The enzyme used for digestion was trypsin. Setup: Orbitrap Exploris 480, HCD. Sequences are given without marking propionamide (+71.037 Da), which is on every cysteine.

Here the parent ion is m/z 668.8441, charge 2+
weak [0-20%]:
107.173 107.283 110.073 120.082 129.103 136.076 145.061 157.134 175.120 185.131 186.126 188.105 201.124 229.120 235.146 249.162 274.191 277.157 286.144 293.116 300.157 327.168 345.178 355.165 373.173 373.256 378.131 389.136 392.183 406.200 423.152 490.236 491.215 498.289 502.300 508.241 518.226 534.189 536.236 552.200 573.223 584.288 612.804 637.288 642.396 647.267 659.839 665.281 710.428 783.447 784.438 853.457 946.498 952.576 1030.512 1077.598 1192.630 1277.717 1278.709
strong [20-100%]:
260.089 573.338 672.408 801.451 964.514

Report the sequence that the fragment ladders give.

At charge 2+, a precursor m/z of 668.8441 gives a neutral mass of 1335.674 Da.

The y ladder begins at 19.018 (water plus a proton) and is read from the C-terminus:
y1 175.120: +156.102 = R
y2 274.191: +99.071 = V
y3 373.256: +99.065 = V
y4 502.300: +129.044 = E
y5 573.338: +71.038 = A
y6 672.408: +99.070 = V
y7 801.451: +129.043 = E
y8 964.514: +163.063 = Y
y9 1077.598: +113.084 = L/I
y10 1192.630: +115.032 = D
Last y ion to MH+: 144.05 = tentatively G + S, order unknown

Reading from the N-terminal end, the b series starts at a proton (1.007):
b2 145.061: +144.054 = tentatively G + S, order unknown
b3 260.089: +115.028 = D
b4 373.173: +113.084 = L/I
b5 536.236: +163.063 = Y
b6 665.281: +129.045 = E

These steps get as far as [gap 144.054]DLYEVAEVVR, leaving the gaps open. Read L as L or I.

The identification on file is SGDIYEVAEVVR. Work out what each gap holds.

SG accounts for the 144.054 gap (calc. 144.053).
Its calculated mass is 1335.667 Da, and the precursor gives 1335.674.

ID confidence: firm, 99%
Peak annotations: imm Y 136.076 | b2+ 145.061 | y1+ 175.120 | internal DI-CO 201.124 | internal DI 229.120 | internal IY-CO 249.162 | b3+ 260.089 | y2+ 274.191 | internal IY 277.157 | internal YE 293.116 | internal EVA 300.157 | a4+ 345.178 | b4-H2O+ 355.165 | b4+ 373.173 | y3+ 373.256 | internal DIY 392.183 | internal IYE 406.200 | y4+ 502.300 | a5+ 508.241 | b5-H2O+ 518.226 | b5+ 536.236 | y5+ 573.338 | a6+ 637.288 | b6-H2O+ 647.267 | precursor-H2O++ 659.839 | b6+ 665.281 | y6+ 672.408 | y7+ 801.451 | y8-H2O+ 946.498 | y8+ 964.514 | y9+ 1077.598 | y10+ 1192.630